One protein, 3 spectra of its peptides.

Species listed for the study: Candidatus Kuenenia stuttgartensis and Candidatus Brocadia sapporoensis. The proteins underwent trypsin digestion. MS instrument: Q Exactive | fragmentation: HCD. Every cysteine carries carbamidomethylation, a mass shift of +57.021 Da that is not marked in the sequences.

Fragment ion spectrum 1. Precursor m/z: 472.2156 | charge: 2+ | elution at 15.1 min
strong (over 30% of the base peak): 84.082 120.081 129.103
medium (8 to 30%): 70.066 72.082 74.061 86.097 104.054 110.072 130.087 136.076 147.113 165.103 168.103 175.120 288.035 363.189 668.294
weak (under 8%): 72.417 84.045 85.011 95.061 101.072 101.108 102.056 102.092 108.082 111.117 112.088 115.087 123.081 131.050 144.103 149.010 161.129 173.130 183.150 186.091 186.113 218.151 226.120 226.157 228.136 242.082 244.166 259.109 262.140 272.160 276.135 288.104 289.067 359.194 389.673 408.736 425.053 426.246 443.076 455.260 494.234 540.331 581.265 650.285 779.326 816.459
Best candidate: FQSSMTDK, firm
Assigned peaks:
ion	m/z
y_1 +K	147.113
y_2 +D	262.140
y_3 +T	363.189
y_4 +M	494.234
y_5 +S	581.265
y_6 +S	668.294
b_2 +FQ	276.135
y_1-H2O	129.103
y_1-NH3	130.087
y_6-H2O	650.285
y_7-NH3	779.326
y_7-H2O^2+	389.673
b_2-NH3	259.109
immonium T	74.061
immonium Q-NH3	84.045
immonium K-NH3	84.082
immonium Q	101.072
immonium K	101.108
immonium M	104.054
immonium F	120.081

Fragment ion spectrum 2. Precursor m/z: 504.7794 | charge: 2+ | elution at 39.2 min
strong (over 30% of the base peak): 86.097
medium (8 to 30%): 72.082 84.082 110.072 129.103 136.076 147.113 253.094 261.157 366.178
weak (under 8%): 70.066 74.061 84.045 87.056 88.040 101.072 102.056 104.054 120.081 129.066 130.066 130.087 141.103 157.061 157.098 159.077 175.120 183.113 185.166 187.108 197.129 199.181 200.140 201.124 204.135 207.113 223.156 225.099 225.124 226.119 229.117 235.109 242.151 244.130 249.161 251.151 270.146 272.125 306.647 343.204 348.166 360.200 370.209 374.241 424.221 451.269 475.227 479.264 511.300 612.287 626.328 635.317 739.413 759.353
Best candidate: [Formyl]-QIIDHINK, good
Assigned peaks:
ion	m/z
y_1 +K	147.113
y_2 +N	261.157
y_3 +I	374.241
y_4 +H	511.300
y_5 +D	626.328
y_6 +I	739.413
y_6^2+	370.209
b_1 +[Formyl]-Q	157.061
b_2 +I	270.146
b_5 +IDH	635.317
y_1-H2O	129.103
y_1-NH3	130.087
y_2-NH3	244.130
a_1	129.066
a_2	242.151
internal ID-CO	201.124
internal HI-CO	223.156
internal DH-CO	225.099
internal ID	229.117
internal HI	251.151
internal DH	253.094
internal IDH	366.178
internal IIDH	479.264
immonium Q-NH3	84.045
immonium K-NH3	84.082
immonium L/I	86.097
immonium N	87.056
immonium D	88.040
immonium Q	101.072
immonium H	110.072

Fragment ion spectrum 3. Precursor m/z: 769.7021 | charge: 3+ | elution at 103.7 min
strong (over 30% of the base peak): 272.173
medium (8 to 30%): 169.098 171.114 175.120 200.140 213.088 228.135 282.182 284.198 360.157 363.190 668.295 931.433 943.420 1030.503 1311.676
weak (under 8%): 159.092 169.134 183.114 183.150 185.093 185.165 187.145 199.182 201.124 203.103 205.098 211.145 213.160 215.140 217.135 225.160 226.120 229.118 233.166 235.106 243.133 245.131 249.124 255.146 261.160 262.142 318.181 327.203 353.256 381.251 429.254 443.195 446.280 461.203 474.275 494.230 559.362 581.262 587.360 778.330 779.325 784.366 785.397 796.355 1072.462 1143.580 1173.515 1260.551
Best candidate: GLIFGVPDFTSTEFQSSMTDK, firm
Assigned peaks:
ion	m/z
y_2 +DK	262.142
y_3 +T	363.190
y_4 +M	494.230
y_5 +S	581.262
y_6 +S	668.295
y_7 +Q	796.355
y_8 +F	943.420
y_9 +E	1072.462
y_10 +T	1173.515
y_11 +S	1260.551
b_2 +GL	171.114
b_3 +I	284.198
b_6 +FGV	587.360
y_7-NH3	779.325
a_6	559.362

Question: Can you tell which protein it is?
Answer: Class I small soluble cyt c (naxS, Q1Q7P3, Kuenenia stuttgartiensis).

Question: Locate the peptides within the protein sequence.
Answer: GLIFGVPDFTSTEFQSSMTDK (68-88), FQSSMTDK (81-88), QIIDHINK (89-96).

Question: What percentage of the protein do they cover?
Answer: In residues: 29 of 126, or 23%.